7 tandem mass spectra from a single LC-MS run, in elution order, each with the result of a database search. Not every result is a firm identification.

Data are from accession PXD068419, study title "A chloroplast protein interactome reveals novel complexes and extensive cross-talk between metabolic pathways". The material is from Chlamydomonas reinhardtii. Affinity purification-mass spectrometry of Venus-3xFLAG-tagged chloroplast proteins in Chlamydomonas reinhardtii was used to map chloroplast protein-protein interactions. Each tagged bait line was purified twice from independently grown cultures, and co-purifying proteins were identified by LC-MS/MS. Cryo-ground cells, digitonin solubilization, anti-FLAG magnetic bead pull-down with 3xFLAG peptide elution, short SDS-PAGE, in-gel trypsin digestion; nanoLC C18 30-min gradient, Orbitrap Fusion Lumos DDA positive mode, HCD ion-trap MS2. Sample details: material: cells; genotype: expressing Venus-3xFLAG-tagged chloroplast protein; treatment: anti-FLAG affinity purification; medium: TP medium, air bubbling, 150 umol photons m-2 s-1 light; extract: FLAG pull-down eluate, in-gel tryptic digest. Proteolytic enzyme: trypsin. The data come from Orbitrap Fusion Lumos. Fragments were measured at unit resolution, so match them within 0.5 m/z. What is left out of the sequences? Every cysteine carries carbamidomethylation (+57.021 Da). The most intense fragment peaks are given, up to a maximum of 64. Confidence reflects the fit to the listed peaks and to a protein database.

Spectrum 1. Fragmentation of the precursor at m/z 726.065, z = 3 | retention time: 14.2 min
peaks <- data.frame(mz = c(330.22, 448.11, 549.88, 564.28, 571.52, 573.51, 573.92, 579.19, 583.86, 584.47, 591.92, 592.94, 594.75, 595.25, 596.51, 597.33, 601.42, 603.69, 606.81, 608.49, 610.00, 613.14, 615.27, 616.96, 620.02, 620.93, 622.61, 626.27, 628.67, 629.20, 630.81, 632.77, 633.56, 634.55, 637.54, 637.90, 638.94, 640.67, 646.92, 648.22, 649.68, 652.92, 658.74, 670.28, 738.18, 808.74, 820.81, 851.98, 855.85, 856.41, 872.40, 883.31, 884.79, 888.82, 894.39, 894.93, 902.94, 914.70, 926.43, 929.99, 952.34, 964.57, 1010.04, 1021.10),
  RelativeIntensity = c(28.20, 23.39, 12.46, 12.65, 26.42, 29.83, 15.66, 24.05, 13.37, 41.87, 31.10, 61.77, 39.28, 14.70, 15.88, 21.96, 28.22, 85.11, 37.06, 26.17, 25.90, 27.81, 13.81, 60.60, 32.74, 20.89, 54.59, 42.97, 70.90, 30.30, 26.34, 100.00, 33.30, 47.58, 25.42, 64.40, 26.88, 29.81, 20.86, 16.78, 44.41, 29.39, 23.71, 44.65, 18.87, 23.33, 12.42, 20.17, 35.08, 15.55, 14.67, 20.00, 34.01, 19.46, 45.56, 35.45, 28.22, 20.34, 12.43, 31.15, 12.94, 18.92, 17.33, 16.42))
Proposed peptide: no confident match

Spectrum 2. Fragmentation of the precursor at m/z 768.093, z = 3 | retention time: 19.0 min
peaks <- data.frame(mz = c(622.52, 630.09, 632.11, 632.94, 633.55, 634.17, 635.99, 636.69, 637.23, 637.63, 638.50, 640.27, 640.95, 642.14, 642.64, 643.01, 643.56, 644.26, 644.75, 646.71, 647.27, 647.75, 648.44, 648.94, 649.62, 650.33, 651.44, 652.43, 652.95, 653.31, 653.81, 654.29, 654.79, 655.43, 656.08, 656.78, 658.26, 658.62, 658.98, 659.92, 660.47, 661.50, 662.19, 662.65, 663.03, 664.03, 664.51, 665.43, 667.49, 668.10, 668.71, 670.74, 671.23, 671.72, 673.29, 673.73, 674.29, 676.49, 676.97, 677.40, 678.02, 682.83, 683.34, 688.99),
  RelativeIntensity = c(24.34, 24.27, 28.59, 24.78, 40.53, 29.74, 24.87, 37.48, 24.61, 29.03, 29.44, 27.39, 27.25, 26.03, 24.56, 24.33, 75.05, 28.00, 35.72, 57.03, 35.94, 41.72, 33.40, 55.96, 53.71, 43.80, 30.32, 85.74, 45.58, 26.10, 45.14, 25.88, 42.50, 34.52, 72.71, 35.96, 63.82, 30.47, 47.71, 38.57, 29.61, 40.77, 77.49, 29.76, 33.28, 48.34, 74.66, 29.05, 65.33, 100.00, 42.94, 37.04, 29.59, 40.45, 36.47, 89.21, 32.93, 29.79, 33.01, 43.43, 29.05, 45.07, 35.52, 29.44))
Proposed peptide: unknown

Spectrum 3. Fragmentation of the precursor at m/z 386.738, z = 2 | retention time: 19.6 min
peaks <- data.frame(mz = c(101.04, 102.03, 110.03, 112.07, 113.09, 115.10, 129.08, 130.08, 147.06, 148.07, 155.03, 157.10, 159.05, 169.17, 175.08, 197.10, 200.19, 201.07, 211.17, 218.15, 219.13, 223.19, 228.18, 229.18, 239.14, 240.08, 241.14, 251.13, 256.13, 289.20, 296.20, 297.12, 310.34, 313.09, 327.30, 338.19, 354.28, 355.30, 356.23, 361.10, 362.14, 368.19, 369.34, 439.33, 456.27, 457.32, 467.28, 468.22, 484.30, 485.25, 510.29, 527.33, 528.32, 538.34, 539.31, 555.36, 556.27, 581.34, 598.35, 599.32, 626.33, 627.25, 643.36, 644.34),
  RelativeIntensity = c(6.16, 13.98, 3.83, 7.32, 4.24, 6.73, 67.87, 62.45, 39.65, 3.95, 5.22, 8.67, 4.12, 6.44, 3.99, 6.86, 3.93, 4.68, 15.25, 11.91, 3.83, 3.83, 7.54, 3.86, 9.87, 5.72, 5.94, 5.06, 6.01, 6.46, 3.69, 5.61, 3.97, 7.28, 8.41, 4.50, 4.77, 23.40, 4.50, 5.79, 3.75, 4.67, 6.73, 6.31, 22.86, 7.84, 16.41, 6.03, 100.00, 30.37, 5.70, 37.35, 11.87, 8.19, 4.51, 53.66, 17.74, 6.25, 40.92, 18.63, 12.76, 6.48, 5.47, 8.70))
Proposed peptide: RVVEAAK
Match probability: 0.75
Fragment annotation:
484.30: b4
129.08: a1
555.36: b5
147.06: y1
485.25: b4 13C
355.30: b3
456.27: a4
556.27: b5 13C
467.28: b4-NH3
626.33: b6
218.15: y2
239.14: b2-NH3
327.30: a3
538.34: b5-NH3
228.18: a2
627.25: b6 13C
289.20: y3
468.22: b4-NH3 13C
256.13: b2
338.19: b3-NH3
356.23: b3 13C
200.19: y2-H2O

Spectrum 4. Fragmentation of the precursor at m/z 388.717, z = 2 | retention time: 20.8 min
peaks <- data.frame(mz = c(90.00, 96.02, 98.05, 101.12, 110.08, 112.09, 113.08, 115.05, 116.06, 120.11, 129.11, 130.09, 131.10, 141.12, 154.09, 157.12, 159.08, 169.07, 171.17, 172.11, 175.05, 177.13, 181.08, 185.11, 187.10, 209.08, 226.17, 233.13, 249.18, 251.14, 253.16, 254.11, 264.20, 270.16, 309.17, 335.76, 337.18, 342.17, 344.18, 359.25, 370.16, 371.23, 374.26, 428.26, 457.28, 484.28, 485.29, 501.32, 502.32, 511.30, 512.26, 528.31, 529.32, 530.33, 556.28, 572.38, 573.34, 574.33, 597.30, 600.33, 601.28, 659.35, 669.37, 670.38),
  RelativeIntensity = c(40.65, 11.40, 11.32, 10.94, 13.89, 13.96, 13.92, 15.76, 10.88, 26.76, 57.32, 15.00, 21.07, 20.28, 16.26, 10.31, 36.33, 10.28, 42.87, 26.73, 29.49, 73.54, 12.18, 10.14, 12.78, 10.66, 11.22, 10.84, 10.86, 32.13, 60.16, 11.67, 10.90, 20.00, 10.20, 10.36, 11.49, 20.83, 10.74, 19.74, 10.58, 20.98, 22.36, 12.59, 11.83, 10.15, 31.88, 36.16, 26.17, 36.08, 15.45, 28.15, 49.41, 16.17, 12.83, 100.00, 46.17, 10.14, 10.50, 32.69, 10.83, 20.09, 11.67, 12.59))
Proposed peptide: LRTGTASA
Match probability: 0.90
Bond coverage: 6 of 7
Fragment annotation:
177.13: y2
253.16: b2-NH3
529.32: b5
90.00: y1
511.30: b5-H2O
600.33: b6
371.23: b3
270.16: b2
530.33: b5 13C
428.26: b4
670.38: b7-NH3
669.37: b7-H2O
601.28: b6 13C

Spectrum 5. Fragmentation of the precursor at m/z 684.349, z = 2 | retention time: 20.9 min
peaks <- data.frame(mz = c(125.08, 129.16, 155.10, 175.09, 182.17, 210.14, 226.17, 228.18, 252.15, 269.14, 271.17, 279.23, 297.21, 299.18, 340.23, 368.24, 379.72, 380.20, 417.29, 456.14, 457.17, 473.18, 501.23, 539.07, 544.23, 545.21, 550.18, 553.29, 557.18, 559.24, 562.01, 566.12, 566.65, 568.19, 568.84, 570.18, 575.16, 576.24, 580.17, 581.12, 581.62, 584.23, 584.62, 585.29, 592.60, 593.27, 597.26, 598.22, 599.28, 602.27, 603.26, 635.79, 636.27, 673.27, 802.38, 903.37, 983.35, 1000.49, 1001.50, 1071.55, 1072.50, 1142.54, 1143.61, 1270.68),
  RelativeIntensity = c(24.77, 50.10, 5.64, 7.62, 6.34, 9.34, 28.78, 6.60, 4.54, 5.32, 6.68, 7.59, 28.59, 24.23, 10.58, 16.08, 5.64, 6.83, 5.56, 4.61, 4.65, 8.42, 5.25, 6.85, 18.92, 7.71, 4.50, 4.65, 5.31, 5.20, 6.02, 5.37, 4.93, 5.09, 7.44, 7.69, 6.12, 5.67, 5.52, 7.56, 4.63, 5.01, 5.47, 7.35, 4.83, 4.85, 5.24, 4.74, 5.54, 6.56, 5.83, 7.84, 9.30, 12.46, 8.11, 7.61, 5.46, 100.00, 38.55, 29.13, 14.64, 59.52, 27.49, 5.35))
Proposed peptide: PKAAPTEEAGPSGR
Match probability: 0.99
Bond coverage: 10 of 13
Fragment annotation:
1000.49: y10
1142.54: y12
1001.50: y10 13C
1071.55: y11
226.17: b2
297.21: b3
1143.61: y12 13C
544.23: y6
368.24: b4
1072.50: y11 13C
673.27: y7
340.23: a4
636.27: y13++
473.18: y5
802.38: y8
545.21: y6 13C
175.09: y1
903.37: y9
279.23: b3-H2O
983.35: y10-NH3
1270.68: y13
269.14: a3
456.14: y5-NH3

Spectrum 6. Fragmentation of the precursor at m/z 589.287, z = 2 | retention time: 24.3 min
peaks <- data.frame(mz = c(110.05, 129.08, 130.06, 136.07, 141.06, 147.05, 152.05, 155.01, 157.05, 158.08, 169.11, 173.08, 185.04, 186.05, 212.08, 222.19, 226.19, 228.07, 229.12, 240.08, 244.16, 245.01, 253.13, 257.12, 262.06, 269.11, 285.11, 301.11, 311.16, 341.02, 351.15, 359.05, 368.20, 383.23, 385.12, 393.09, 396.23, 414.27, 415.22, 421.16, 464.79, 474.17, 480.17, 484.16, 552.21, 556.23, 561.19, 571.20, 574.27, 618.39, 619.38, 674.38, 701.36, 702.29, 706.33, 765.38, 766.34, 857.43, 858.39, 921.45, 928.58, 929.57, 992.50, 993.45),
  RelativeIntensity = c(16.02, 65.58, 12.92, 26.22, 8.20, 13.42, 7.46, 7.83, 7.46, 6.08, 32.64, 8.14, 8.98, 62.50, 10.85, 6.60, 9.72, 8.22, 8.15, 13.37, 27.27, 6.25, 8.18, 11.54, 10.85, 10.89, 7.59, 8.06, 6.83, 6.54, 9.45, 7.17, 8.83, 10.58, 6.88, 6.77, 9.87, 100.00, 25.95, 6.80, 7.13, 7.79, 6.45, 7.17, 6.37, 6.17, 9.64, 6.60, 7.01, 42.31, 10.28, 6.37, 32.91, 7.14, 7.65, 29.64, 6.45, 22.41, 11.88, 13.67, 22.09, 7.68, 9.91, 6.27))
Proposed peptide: none found

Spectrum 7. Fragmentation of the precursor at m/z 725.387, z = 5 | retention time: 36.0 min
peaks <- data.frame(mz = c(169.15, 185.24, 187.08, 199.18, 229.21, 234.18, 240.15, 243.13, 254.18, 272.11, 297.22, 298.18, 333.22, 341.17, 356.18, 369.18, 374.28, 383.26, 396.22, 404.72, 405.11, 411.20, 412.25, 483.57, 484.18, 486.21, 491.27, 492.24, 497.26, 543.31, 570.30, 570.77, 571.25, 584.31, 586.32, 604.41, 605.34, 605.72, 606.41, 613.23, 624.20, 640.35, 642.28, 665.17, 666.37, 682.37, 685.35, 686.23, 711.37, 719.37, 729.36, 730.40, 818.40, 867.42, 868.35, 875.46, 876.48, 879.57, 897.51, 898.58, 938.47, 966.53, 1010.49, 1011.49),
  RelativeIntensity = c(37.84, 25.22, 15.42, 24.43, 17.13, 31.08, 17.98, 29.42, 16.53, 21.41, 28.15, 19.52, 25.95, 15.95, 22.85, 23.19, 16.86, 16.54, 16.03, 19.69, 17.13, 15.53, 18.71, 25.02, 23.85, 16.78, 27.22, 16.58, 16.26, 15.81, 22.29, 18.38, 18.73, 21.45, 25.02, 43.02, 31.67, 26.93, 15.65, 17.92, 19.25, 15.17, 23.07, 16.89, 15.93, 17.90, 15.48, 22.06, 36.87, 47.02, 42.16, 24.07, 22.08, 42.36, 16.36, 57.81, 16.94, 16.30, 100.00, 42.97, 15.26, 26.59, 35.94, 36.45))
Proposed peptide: unassigned